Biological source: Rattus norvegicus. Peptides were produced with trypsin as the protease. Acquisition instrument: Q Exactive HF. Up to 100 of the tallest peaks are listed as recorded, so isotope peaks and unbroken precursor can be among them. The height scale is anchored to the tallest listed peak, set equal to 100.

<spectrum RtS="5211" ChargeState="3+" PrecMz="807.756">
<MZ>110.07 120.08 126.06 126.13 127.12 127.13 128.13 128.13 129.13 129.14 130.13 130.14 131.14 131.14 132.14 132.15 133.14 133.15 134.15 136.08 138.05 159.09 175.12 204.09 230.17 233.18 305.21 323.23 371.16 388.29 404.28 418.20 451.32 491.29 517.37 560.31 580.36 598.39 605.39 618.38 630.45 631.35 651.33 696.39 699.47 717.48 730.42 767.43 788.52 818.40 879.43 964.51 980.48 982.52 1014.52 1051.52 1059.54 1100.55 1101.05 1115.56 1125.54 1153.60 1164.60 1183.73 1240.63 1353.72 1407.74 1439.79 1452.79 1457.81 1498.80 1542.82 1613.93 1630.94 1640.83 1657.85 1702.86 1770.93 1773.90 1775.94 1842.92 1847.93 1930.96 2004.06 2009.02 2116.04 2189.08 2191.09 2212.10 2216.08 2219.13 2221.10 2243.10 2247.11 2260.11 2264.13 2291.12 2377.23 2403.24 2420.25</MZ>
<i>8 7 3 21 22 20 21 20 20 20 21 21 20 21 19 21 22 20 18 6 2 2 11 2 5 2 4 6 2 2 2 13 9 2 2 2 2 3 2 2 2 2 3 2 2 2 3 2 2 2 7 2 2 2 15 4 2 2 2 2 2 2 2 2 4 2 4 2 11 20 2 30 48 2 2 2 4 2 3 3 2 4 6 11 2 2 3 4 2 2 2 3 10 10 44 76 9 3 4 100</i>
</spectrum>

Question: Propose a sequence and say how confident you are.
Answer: [+304.2071]-WC[+57.0215]LDTALSRPVTALDNER
Assignment confidence: near certain, 99%

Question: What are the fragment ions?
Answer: [(175.12, "y1+"), (418.20, "y3+"), (818.40, "y7+"), (1014.52, "y9+"), (1542.82, "y14+"), (1657.85, "y15+"), (1770.93, "y16+"), (1930.96, "y17+"), (491.29, "b1+"), (651.33, "b2+"), (879.43, "b4+"), (980.48, "b5+"), (1051.52, "b6+"), (1164.60, "b7+"), (1407.74, "b9+"), (1775.94, "b13+"), (2004.06, "b15+"), (1153.60, "y10-NH3+"), (1240.63, "y11-NH3+"), (1353.72, "y12-NH3+"), (1640.83, "y15-NH3+"), (1115.56, "b17-NH3++"), (159.09, "immonium W"), (305.21, "intact tag"), (126.13, "reporter"), (127.12, "reporter"), (127.13, "reporter"), (128.13, "reporter"), (128.13, "reporter"), (129.13, "reporter"), (129.14, "reporter"), (130.13, "reporter"), (130.14, "reporter"), (131.14, "reporter"), (131.14, "reporter"), (132.14, "reporter"), (132.15, "reporter"), (133.14, "reporter"), (133.15, "reporter"), (134.15, "reporter")]

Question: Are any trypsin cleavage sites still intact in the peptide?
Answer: It has none.

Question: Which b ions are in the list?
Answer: b1, b2, b4, b5, b6, b7, b9, b13 and b15.

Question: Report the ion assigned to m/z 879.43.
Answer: At m/z 879.43 the ion is b4+, which denotes the first 4 residues (WCLD), charge 1+.

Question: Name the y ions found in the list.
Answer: y1, y3, y7, y9, y14, y15, y16 and y17.